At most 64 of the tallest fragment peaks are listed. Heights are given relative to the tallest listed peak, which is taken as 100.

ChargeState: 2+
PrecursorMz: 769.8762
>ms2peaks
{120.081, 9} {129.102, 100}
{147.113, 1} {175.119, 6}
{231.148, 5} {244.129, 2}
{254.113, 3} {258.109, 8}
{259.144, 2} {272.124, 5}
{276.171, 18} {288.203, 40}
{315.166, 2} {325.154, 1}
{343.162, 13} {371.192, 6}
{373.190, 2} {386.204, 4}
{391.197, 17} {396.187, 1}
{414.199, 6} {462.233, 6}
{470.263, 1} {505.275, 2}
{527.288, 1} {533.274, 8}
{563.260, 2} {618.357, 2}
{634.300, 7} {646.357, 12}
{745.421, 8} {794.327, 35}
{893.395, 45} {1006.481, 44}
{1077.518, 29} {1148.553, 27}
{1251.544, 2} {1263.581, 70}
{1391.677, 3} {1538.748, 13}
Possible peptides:
#1 FKDAALVC(+57.02)AC(+57.02)DLR, 99%
Calculated mass: 1537.7381 Da
Error: -0.2 ppm
Intensity explained: 76%
Backbone bonds with an ion: 11 of 12
Protein match: Uncharacterized protein (NVIE_012360, A0A060HFU1)
Residues: 221-233
Protein's organism: Nitrososphaera viennensis
Annotation: y1 +R = 175.119, y2 +L = 288.203, y4 +C(+57.02)D = 563.260, y5 +A = 634.300, y6 +C(+57.02) = 794.327, y7 +V = 893.395, y8 +L = 1006.481, y9 +A = 1077.518, y10 +A = 1148.553, y11 +D = 1263.581, y12 +K = 1391.677, b2 +FK = 276.171, b3 +D = 391.197, b4 +A = 462.233, b5 +A = 533.274, b6 +L = 646.357, b7 +V = 745.421, b11 = 1251.544, y3-NH3 = 386.204, b2-NH3 = 259.144, b3-H2O = 373.190, b6-NH3^2+ = 315.166, a5 = 505.275, a6 = 618.357, precursor = 1538.748, internal KD = 244.129, internal DAA = 258.109, internal DAAL = 371.192, immonium F = 120.081

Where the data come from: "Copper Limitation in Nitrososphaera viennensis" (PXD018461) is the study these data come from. The sample is from Nitrososphaera viennensis EN76. Recorded for this sample: strain: EN76; material: cells; treatment: copper limitation (TETA chelator); time: 13 days; extract: TRIzol protein extract. The digest was prepared with trypsin. The experiment used Q Exactive Plus as its mass spectrometer. Charge deconvolution was applied to those fragments whose charge was readable.